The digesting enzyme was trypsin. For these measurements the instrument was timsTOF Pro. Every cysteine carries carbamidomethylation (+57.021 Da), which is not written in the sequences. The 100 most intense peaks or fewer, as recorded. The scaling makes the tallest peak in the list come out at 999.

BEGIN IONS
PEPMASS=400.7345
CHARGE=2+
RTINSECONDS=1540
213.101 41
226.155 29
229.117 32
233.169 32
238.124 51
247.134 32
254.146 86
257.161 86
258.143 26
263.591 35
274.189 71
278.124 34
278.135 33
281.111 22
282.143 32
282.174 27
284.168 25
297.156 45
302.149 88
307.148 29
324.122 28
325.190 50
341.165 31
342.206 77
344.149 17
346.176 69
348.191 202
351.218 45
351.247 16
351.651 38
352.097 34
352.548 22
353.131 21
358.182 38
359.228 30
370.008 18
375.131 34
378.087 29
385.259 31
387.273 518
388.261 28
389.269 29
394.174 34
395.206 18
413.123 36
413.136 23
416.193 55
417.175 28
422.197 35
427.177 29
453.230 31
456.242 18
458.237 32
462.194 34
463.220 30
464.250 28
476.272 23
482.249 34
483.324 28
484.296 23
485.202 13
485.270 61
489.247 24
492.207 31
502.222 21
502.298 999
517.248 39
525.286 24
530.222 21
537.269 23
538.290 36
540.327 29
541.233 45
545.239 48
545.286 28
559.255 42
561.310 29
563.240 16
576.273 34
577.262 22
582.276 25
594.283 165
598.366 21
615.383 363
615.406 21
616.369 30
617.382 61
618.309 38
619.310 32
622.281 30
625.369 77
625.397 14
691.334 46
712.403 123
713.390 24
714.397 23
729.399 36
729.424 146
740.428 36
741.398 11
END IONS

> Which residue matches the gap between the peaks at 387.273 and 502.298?
Gap 115.025: aspartate (D), residue mass 115.027.

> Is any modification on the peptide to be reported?
None.

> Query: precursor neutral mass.
It is 799.454 Da, since (m/z − 1.00728) × 2 gives that value.

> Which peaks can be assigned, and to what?
y2 +VR = 274.189, y3 +I = 387.273, y4 +D = 502.298, y5 +I = 615.383, y6 +N = 729.424, y2-NH3 = 257.161, y4-NH3 = 485.270, y6-NH3 = 712.403, b3-NH3 = 282.143, internal ID = 229.117, internal NIDI = 456.242

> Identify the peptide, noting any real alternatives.
- ANIDIVR [very strong]